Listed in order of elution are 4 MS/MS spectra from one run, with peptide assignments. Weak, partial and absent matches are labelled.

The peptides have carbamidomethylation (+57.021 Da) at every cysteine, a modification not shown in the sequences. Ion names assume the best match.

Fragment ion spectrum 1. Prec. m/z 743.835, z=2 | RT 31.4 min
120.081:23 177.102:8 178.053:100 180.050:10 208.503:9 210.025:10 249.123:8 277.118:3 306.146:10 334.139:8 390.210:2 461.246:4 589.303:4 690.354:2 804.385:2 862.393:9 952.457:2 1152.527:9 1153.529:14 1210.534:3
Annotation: 1153.529 (y9); 334.139 (b3); 306.146 (a3); 120.081 (Imm-F)
Ranked matches:
- AFDMMCERALSR [0.40]

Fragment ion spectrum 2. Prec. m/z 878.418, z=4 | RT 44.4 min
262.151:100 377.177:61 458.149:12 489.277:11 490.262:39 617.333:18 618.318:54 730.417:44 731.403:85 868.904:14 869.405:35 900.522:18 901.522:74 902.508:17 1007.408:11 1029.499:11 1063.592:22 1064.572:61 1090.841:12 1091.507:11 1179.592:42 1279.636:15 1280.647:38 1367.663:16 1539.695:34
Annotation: no ion series assigned
Ranked matches: no peptide assigned
Part of the spectrum fits: NTDGSTDYGILQINSR/2 at m/z 877.42, with 262.151 (y2); 489.277 (y4); 617.333 (y5); 730.417 (y6); 900.522 (y8); 1063.592 (y9)

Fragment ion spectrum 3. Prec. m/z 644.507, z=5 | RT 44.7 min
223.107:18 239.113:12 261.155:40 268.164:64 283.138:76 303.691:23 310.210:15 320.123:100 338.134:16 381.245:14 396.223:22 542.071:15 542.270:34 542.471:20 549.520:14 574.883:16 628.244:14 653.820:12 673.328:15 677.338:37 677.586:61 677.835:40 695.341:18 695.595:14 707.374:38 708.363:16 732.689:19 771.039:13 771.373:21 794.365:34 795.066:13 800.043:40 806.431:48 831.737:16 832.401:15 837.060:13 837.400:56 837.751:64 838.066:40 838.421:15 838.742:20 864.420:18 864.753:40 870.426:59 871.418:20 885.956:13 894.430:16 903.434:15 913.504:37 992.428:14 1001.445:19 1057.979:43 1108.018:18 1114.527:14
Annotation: no ion series assigned
Ranked matches: none found

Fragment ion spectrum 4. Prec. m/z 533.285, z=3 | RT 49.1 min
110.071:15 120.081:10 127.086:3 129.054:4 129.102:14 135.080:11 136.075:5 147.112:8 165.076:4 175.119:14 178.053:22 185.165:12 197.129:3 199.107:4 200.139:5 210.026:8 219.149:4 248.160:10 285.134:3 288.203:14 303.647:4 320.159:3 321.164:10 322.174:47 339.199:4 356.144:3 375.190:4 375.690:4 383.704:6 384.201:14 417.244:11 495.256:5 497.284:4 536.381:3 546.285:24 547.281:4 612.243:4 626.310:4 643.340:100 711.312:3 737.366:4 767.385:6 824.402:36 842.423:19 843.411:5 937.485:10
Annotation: no ion series assigned
Ranked matches: unknown

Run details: Sample from Amycolatopsis mediterranei S699. Recorded for this sample: material: cells. The enzyme used for digestion was trypsin. Recorded on Q Exactive.